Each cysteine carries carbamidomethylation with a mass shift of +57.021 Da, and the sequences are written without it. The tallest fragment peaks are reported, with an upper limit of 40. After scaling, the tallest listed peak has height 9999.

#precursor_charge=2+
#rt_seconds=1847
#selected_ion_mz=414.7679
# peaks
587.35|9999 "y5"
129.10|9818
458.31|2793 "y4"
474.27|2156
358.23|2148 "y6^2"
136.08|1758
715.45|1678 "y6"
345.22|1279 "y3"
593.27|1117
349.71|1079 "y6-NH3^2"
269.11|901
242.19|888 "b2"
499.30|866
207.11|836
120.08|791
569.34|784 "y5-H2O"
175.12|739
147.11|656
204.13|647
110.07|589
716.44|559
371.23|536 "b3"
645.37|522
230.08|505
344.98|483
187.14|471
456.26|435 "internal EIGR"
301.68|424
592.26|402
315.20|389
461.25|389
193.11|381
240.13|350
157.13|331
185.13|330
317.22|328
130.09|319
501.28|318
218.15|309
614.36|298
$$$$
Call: LKEIGRI, 60%

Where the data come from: Sample origin: Homo sapiens. Conditions of this sample: material: retinal pigment epithelium, organelle-enriched fraction; clinical group: early AMD (Minnesota Grading System stage 2). Proteolysis: trypsin. Measured on Orbitrap Fusion Lumos.